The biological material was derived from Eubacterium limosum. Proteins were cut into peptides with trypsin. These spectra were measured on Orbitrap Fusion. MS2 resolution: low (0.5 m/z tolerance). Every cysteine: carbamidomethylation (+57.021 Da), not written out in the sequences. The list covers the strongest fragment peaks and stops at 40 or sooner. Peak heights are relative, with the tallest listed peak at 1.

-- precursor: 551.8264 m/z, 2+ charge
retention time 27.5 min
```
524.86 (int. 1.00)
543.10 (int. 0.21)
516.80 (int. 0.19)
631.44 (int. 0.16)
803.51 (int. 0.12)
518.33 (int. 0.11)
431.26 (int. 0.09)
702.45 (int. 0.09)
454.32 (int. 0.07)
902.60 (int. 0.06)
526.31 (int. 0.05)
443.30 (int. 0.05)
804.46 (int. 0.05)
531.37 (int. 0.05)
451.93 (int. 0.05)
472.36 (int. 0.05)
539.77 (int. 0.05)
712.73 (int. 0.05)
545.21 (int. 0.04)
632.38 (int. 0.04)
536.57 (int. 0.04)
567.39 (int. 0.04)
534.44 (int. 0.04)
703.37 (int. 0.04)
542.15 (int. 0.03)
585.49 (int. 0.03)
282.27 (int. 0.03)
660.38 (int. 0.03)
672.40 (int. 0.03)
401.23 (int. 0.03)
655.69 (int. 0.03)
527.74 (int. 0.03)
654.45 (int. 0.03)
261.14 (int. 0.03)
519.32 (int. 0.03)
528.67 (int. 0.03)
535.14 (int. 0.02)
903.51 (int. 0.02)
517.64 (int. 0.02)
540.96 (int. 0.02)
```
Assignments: y3 +GGK 261.14 | y5 +GL 431.26 | y6 +S 518.33 | y7 +I 631.44 | y8 +A 702.45 | y9 +T 803.51 | y10 +V 902.60 | y10^2+ 451.93 | b4 401.23 | b5 +A 472.36 | b6 +I 585.49 | b7 +S 672.40 | b3-H2O 282.27 | b5-H2O 454.32 | b6-H2O 567.39 | b7-H2O 654.45 | parent-H2O^2+ 543.10 | y6 13C 519.32 | y7 13C 632.38 | y8 13C 703.37 | y9 13C 804.46 | y10 13C 903.51
Candidate: LSVTAISGLGGK
Confidence: very strong
Alternative assignments: none close
PTMs: none; Molecular formula: C48H87N13O16; Calculated mass: 1101.6394 Da; Precursor mass error: -1.0 ppm